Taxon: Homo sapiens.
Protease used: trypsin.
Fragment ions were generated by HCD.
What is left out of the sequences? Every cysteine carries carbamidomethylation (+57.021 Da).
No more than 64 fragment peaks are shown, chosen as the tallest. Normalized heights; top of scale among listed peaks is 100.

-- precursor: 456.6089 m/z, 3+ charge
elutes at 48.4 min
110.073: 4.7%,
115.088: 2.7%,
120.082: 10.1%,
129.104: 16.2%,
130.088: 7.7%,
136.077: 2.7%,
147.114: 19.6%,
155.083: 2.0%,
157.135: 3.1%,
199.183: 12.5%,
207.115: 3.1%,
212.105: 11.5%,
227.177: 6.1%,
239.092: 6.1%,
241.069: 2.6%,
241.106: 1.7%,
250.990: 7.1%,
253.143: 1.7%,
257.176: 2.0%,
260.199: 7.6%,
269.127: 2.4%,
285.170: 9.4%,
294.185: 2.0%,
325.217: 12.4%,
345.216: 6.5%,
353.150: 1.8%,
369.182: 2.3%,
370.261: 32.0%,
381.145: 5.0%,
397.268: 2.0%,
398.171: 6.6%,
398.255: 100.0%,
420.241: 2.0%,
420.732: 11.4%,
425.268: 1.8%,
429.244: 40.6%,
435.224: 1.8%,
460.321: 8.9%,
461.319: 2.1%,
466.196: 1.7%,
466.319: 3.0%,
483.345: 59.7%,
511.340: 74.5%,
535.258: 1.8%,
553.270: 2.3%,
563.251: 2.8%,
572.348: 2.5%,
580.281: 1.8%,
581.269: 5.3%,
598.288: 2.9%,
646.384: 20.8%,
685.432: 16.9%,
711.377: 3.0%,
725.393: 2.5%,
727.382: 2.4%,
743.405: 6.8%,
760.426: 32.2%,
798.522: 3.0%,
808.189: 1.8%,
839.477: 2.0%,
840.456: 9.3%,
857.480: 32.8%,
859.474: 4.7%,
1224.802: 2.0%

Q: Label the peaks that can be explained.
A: 147.114 [y1 +K], 260.199 [y2 +L], 460.321 [y4 +SL], 646.384 [y6 +GE], 760.426 [y7 +N], 857.480 [y8 +P], 429.244 [y8^2], 285.170 [b3 +RGA], 398.255 [b4 +L], 511.340 [b5 +I], 129.104 [y1-H2O], 130.088 [y1-NH3], 743.405 [y7-NH3], 839.477 [y8-H2O], 840.456 [y8-NH3], 420.241 [y8-H2O^2], 420.732 [y8-NH3^2], 257.176 [a3], 370.261 [a4], 483.345 [a5], 199.183 [internal LI-CO], 212.105 [internal PN], 227.177 [internal LI], 269.127 [internal PNG], 398.171 [internal PNGE], 598.288 [internal PNGESL]

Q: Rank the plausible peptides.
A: RGALIPNGESLLK
Probability: 99%
Alternatives: -

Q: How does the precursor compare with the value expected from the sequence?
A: A theoretical m/z of 456.6050 puts the error at +8.5 ppm.